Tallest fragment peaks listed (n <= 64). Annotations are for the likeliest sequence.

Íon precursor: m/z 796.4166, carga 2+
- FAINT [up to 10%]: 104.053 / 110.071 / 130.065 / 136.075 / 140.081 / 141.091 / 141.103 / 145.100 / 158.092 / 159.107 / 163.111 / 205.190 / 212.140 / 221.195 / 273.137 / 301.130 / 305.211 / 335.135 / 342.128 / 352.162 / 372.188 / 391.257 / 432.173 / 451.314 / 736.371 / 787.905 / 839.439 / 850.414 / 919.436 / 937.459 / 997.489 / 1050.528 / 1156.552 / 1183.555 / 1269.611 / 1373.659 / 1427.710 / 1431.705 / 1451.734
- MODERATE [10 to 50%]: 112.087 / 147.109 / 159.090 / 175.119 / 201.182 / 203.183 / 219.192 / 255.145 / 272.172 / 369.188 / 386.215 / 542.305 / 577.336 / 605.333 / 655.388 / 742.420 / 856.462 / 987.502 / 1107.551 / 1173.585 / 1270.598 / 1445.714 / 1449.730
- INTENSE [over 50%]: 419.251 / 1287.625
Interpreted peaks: {"175.119": "y1+", "272.172": "y2+", "386.215": "y3+", "542.305": "y5+", "655.388": "y6+", "742.420": "y7+", "856.462": "y8+", "987.502": "y9+", "1173.585": "y10+", "419.251": "b1+", "605.333": "b2+", "736.371": "b3+", "850.414": "b4+", "937.459": "b5+", "1050.528": "b6+", "1107.551": "b7+", "158.092": "y1-NH3+", "255.145": "y2-NH3+", "369.188": "y3-NH3+", "839.439": "y8-NH3+", "1156.552": "y10-NH3+", "919.436": "b5-H2O+", "391.257": "a1+", "577.336": "a2+", "787.905": "prec-NH3++", "372.188": "NSLG internal", "432.173": "WMN internal", "104.053": "imm. M", "112.087": "imm. R-NH3", "159.090": "imm. W", "305.211": "tag ion"}
Possible identities:
* (itraq8)-NWMNSLGVNPR 99%
Mods: an iTRAQ 8-plex tag on the N-terminus
Molecular formula: C62[13C]7H110N21[15N]O19S
Calculated monoisotopic mass: 1590.8243 Da
Precursor neutral mass: 1590.819 Da
Residues whose order the peaks leave open: none

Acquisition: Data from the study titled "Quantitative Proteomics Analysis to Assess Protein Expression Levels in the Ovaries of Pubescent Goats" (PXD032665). Origin (species): Capra hircus. Sample conditions: strain: Anhui white goat; material: ovary; itraq mix: prepubertal and pubertal ovaries. Digested with trypsin. The experiment used Q Exactive HF as its mass spectrometer.